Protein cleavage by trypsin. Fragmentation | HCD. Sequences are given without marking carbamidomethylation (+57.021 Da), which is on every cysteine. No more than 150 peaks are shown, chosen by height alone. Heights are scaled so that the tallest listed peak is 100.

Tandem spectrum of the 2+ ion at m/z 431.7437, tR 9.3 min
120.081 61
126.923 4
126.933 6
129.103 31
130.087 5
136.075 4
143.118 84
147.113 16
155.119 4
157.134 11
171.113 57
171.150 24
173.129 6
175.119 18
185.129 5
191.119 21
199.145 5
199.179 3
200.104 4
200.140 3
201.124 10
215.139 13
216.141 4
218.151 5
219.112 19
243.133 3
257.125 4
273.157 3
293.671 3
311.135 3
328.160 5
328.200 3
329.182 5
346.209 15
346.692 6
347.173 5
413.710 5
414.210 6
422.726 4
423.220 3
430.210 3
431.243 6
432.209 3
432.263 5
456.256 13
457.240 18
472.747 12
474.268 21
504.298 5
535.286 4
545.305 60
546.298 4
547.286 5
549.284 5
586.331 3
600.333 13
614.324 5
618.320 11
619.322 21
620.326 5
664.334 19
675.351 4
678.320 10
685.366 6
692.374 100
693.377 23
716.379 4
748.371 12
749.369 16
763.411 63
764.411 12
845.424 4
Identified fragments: imm F = 120.081; y1-H2O = 129.103; y1-NH3 = 130.087; a2 = 143.118; y1 = 147.113; b2 = 171.113; int AF-CO = 191.119; int AQ = 200.104; y2-H2O = 200.140; y2-NH3 = 201.124; y2 = 218.151; int AF = 219.112; int QQ = 257.125; y5++ = 273.157; int AQQ = 328.160; y3-H2O = 328.200; y3-NH3 = 329.182; y3 = 346.209; y6++ = 346.692; int FAQ = 347.173; y4-H2O = 456.256; y4-NH3 = 457.240; y4 = 474.268; y5 = 545.305; y6-NH3 = 675.351; y6 = 692.374; y6 isotope = 693.377; b7 = 716.379; y7 = 763.411; y7 isotope = 764.411
Top candidate: VAFAQQAK [0.99]
Modifications: none
Formula: C39H63N11O11
Calculated mass: 861.4709 Da
Share of listed intensity explained: 69%
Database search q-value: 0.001
Precursor neutral mass: 861.473 Da
Residues the ladder does not order: none